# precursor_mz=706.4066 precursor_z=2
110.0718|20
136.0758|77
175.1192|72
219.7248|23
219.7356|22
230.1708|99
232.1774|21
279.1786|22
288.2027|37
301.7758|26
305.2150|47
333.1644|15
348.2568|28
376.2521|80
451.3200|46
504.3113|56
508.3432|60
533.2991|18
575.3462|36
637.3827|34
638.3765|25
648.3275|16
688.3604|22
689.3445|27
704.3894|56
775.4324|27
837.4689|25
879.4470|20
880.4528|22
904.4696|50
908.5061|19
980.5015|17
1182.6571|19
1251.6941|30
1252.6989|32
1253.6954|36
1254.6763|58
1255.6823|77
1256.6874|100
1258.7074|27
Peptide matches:
1. [TMTpro]-AQAEAEGK[TMTpro]	99%
Modifications: a TMTpro tag on the N-terminus and a TMTpro tag on K8 | Theoretical neutral mass: 1410.7964 Da | Matched intensity: 37% | Bonds covered: 7 of 7
Ion assignments: y1 = 451.3200, y2 = 508.3432, y3 = 637.3827, y5 = 837.4689, y6 = 908.5061, b1 = 376.2521, b2 = 504.3113, b3 = 575.3462, b4 = 704.3894, b5 = 775.4324, b6 = 904.4696, a1 = 348.2568, tag ion = 305.2150

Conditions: The sample is from Arabidopsis thaliana. Enzyme: trypsin. MS instrument: Q Exactive HF | fragmentation: HCD.